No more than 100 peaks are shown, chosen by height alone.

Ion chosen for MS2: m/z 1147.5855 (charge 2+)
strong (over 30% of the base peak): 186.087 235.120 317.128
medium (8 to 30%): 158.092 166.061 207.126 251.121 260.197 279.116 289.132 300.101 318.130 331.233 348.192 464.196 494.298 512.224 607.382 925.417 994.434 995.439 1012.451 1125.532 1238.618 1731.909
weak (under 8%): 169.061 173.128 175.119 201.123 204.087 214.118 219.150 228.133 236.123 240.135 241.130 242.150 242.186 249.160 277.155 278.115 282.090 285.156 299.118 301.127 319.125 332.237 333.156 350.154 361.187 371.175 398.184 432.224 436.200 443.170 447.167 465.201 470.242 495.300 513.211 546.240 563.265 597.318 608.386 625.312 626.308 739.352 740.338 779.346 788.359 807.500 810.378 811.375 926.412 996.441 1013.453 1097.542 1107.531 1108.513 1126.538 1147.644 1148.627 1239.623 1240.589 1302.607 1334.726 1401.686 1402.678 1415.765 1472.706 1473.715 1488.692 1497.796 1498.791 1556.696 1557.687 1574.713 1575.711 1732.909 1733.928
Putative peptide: NAMFVPHYNLN(+0.98)ANSIIYALK
How sure: 35%
Also possible: NAMFVPHYN(+0.98)LNANSIIYALK (30%); NAMFVPHYN(+0.98)LNANSILYALK (30%)
Neutral mass: 2293.156 Da
Peak labels under the best match: a2+ at 158.092 | b2-NH3+ at 169.061 | internal SI-CO at 173.128 | b2+ at 186.087 | internal SI at 201.123 | internal PH-CO at 207.126 | internal NL at 228.133 | internal PH at 235.120 | internal PH 13C at 236.123 | y2-H2O+ at 242.186 | internal IY-CO at 249.160 | internal MF-CO at 251.121 | y2+ at 260.197 | internal IY at 277.155 | internal YN at 278.115 | internal MF at 279.116 | a3+ at 289.132 | b3-H2O+ at 299.118 | b3-NH3+ at 300.101 | internal HY at 301.127 | b3+ at 317.128 | b3+ 13C at 318.130 | y3+ at 331.233 | y3+ 13C at 332.237 | internal IYA at 348.192 | internal AMF at 350.154 | internal PHY at 398.184 | a4+ at 436.200 | b4-NH3+ at 447.167 | b4+ at 464.196 | b4+ 13C at 465.201 | y4+ at 494.298 | y4+ 13C at 495.300 | internal PHYN at 512.224 | b5-NH3+ at 546.240 | b5+ at 563.265 | y5+ at 607.382 | y5+ 13C at 608.386 | internal PHYNL at 625.312 | internal PHYNLN(+0.98) at 740.338 | b14-NH3++ at 779.346 | y7+ at 807.500 | y12+ at 1334.726 | y13+ at 1497.796 | y13+ 13C at 1498.791 | b14-H2O+ at 1556.696 | b14-H2O+ 13C at 1557.687 | b14+ at 1574.713 | b14+ 13C at 1575.711 | y15+ at 1731.909 | y15+ 13C at 1732.909

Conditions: The digesting enzyme was trypsin. Dissociation method: HCD.